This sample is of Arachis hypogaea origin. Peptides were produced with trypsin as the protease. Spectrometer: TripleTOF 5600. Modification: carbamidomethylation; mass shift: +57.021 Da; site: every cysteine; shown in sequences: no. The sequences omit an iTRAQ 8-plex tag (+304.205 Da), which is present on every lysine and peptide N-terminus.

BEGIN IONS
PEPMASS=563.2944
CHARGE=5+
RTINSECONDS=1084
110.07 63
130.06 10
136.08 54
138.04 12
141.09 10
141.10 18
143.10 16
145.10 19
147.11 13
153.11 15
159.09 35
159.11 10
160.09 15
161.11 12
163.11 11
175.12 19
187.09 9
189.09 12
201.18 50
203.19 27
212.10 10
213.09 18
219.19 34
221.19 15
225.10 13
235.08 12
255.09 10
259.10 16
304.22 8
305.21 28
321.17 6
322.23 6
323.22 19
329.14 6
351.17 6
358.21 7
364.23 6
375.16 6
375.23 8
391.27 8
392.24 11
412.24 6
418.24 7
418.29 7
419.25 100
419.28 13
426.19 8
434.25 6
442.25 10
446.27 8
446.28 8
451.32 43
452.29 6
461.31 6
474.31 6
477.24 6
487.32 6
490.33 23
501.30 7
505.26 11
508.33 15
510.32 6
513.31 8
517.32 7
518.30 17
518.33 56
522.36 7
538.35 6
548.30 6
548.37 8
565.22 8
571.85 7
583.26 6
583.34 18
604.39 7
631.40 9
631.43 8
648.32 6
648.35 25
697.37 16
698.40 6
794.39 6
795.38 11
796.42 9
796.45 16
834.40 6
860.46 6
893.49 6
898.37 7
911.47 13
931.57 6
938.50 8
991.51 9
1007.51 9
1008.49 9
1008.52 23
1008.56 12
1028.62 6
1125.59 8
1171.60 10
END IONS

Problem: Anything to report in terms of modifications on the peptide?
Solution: No modification to report.

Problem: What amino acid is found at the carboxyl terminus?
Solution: Residue: arginine (R).

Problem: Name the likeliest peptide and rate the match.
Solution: NVIIWGNHSSTQYPDVNHATVR
Assignment confidence: secure
Other possibilities: none close

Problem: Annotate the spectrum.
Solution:
* 419.25 = b1
* 110.07 = imm. H
* 518.33 = b2
* 136.08 = imm. Y
* 159.09 = imm. W
* 490.33 = a2
* 1008.52 = y9
* 175.12 = y1
* 583.34 = y5
* 796.45 = y7
* 697.37 = y6
* 911.47 = y8
* 1171.60 = y10
* 991.51 = y9-17
* 375.23 = y3
* 391.27 = a1
* 446.27 = y4
* 501.30 = b2-17
* 358.21 = y3-17

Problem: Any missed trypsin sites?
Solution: No.

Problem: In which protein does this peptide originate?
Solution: malate dehydrogenase (Ahy_B09g097821, A0A444XPX7), residues 181 to 202; it is shared, with other genes numbering 2.